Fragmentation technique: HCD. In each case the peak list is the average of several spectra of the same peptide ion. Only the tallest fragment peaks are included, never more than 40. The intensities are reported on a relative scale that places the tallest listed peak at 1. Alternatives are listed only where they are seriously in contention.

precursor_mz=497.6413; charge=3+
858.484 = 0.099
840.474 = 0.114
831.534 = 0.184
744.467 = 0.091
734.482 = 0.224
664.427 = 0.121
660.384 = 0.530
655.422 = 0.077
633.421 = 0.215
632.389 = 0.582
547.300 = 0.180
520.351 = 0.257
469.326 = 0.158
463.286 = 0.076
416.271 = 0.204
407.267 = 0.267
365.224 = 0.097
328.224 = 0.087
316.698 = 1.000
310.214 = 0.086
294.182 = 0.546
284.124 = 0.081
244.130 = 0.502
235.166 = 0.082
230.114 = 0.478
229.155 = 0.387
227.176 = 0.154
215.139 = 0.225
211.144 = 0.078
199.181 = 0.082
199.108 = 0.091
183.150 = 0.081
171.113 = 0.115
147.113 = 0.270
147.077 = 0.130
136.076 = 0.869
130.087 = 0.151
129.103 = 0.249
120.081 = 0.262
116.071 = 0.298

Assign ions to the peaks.
- 120.081: imm(F)
- 129.103: y1-H2O
- 130.087: y1-NH3
- 136.076: imm(Y)
- 147.113: y1
- 171.113: int(GI)
- 183.150: int(IP-CO)
- 199.108: int(PT)
- 199.181: int(LL-CO)
- 211.144: int(IP)
- 215.139: int(TL)
- 227.176: int(LL)
- 294.182: y2
- 310.214: int(TLL-H2O)
- 328.224: int(TLL)
- 407.267: y3
- 416.271: y7++
- 520.351: y4
- 547.300: b5
- 632.389: a6
- 655.422: y12-H2O++
- 660.384: b6
- 664.427: y12++
- 734.482: y6
- 831.534: y7
- 840.474: b8-H2O
- 858.484: b8

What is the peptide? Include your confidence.
YGIRGIPTLLLFK [99%]

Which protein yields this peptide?
Thioredoxin 1 (trxA, P0AA25), residues 71 to 83.